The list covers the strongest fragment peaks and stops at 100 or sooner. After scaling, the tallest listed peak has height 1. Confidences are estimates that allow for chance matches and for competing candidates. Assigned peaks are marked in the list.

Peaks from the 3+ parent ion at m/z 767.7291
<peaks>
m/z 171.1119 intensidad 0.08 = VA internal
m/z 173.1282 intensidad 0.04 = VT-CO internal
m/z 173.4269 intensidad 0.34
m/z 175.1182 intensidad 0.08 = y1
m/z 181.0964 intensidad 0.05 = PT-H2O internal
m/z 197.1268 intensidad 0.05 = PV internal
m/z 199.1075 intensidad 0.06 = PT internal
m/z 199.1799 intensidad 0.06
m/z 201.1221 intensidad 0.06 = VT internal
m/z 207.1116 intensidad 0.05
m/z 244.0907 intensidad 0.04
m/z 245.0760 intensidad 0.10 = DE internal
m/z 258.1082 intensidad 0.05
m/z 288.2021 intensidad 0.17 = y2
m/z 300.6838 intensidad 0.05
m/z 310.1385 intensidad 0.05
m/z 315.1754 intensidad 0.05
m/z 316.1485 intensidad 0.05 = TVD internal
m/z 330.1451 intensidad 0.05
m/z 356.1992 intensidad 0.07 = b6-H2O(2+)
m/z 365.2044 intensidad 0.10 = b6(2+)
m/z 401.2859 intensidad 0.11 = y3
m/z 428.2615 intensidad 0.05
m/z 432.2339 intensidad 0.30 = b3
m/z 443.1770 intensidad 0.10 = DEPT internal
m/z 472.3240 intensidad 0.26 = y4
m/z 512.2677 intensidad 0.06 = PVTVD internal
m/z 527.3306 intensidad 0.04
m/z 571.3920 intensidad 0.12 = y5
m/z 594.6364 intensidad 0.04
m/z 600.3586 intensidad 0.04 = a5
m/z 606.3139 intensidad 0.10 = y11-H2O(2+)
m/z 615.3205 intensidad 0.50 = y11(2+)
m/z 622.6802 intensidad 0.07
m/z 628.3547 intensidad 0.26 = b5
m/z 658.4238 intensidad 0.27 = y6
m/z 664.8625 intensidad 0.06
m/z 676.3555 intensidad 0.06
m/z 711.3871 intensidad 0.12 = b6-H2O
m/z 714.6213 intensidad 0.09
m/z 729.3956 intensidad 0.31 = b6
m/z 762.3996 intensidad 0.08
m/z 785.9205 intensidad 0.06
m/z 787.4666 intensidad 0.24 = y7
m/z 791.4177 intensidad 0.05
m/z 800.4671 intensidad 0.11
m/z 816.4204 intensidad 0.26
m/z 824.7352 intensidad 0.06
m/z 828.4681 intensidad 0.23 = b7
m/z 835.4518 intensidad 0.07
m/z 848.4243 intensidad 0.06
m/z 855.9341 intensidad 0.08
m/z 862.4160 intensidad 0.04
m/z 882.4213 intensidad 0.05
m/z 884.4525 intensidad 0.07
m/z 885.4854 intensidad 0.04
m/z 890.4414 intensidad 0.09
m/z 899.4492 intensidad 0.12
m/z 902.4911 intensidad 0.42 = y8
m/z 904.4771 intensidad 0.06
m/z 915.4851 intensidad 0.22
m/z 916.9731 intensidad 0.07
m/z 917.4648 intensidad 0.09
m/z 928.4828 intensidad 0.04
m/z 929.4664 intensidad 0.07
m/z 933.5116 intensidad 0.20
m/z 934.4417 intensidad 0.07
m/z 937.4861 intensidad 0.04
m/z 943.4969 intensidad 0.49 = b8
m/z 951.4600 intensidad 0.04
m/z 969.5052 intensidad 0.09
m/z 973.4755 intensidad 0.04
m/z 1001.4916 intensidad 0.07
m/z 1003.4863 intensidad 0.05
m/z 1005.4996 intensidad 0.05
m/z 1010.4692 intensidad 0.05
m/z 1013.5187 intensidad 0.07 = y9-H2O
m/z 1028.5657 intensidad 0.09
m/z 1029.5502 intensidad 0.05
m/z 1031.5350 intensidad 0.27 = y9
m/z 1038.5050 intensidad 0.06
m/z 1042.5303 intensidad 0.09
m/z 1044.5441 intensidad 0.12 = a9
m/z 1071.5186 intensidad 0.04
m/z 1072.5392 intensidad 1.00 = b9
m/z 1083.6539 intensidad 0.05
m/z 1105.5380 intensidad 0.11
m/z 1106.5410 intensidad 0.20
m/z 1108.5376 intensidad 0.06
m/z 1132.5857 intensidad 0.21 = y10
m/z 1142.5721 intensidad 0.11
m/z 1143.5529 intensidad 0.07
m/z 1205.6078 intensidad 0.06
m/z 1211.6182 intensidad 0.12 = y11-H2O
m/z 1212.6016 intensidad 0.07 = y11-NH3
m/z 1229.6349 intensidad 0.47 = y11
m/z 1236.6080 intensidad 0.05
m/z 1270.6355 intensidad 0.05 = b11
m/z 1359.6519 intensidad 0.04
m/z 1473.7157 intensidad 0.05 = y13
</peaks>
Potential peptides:
1. RFQPVTVDEPTEDESVAILR - 99%
Mods: none | Chemical formula: C100H161N27O35 | Theoretical neutral mass: 2300.1648 Da | Explained intensity: 60% | Backbone bonds with an ion: 16 of 19 | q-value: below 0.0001 | Precursor neutral mass: 2300.165 Da

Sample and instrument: The proteins were cleaved with trypsin. The mass spectrometer used for acquisition was Orbitrap Fusion.